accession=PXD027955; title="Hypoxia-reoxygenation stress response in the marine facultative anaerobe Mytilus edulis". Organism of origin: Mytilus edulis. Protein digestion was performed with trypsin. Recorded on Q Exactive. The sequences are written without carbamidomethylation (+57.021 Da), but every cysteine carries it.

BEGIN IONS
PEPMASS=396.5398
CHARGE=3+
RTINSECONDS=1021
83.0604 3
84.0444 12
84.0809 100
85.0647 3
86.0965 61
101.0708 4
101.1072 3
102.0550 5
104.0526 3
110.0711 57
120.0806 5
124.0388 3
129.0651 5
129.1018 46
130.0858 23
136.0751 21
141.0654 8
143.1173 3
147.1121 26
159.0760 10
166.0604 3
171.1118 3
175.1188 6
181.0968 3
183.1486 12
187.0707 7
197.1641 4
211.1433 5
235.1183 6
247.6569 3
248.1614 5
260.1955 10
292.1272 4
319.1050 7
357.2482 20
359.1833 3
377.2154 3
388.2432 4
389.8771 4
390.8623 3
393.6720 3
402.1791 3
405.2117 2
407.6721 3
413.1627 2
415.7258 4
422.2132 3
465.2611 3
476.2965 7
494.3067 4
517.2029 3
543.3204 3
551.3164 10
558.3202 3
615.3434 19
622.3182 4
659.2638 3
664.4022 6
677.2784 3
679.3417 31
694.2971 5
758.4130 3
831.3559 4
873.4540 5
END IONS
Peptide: KGEDTYHPLK (confidence 0.99)
Modified residues: none; Molecular formula: C53H82N14O17; Theoretical neutral mass: 1186.5982 Da; Error: -0.6 ppm; Matched intensity: 65%; Bonds covered: 5 of 9; From protein: DNAJA2 (MEDL_25368, A0A8S3RRR5); Neutral mass: 1186.598 Da; Order not fixed by the main ion series: K1-D4, T5-Y6
Fragment annotation: immonium E-H2O = 84.0444; immonium K-NH3 = 84.0809; immonium L/I = 86.0965; a1 = 101.1072; immonium E = 102.0550; immonium H = 110.0711; y1-H2O = 129.1018; y1-NH3 = 130.0858; immonium Y = 136.0751; y1 = 147.1121; y4(2+) = 247.6569; y2 = 260.1955; y3 = 357.2482; parent-NH3(3+) = 390.8623; b7-NH3(2+) = 407.6721; b4-NH3 = 413.1627; y4-H2O = 476.2965; y4 = 494.3067; internal DTYH = 517.2029; b6-NH3 = 677.2784; b6 = 694.2971; y6 = 758.4130; b7 = 831.3559